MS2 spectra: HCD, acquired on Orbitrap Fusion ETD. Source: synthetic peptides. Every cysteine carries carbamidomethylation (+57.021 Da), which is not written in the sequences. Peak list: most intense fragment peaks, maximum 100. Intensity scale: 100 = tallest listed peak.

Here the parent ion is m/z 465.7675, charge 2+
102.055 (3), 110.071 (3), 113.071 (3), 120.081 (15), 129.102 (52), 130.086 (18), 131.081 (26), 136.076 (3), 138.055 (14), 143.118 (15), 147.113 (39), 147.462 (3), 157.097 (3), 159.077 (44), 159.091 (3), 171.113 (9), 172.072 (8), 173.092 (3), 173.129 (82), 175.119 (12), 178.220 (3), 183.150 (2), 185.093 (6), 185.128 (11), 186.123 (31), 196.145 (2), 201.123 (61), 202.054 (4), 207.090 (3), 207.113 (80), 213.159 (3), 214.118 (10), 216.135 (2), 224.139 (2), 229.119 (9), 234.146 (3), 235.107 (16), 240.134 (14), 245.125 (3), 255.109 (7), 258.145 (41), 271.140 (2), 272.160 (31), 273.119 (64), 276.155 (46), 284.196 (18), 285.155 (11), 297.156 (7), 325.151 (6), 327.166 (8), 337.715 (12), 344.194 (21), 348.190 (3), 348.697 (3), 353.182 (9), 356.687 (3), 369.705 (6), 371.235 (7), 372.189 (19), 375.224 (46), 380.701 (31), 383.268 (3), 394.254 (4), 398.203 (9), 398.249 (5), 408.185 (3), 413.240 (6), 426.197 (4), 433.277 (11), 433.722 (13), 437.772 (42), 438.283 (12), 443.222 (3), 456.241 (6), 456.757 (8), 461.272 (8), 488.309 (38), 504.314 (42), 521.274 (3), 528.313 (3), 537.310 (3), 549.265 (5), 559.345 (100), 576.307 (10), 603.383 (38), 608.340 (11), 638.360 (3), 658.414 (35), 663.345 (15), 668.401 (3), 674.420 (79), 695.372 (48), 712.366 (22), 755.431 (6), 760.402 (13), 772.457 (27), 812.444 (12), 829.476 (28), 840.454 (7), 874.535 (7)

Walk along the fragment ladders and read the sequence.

The precursor sits at m/z 465.7675 with charge 2+, so the neutral mass is 929.520 Da.

Series: y; read from: C-terminus; start: water plus a proton (19.018):
y1 147.113: +128.095 = K
y2 276.155: +129.042 = E
y3 375.224: +99.069 = V
y4 488.309: +113.085 = L/I
y5 559.345: +71.036 = A
y6 658.414: +99.069 = V
y7 772.457: +114.043 = N
y8 829.476: +57.019 = G
How far from the last y ion to MH+? 101.05 = T

Series: b; read from: N-terminus; start: a proton (1.007):
b2 159.077: +158.070 = perhaps A + S, or G + T (order unknown)
b3 273.119: +114.042 = N
b4 372.189: +99.070 = V
b5 443.222: +71.033 = A

Matched to TGNVALVEK, 929.518 Da calc. Caveat: nothing in these steps tells L from I.

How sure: firm
Annotated peaks: 102.055 = imm(E), 129.102 = y1-H2O, 130.086 = y1-NH3, 131.081 = a2, 147.113 = y1, 159.077 = b2, 245.125 = a3, 255.109 = b3-H2O, 258.145 = y2-H2O, 271.140 = internal-GNV, 273.119 = b3, 276.155 = y2, 284.196 = internal-VAL, 285.155 = internal-NVA, 344.194 = a4, 372.189 = b4, 375.224 = y3, 383.268 = internal-VALV, 413.240 = internal-ALVE, 426.197 = b5-NH3, 443.222 = b5, 456.757 = precursor-H2O²⁺, 488.309 = y4, 559.345 = y5, 658.414 = y6, 755.431 = y7-NH3, 772.457 = y7, 829.476 = y8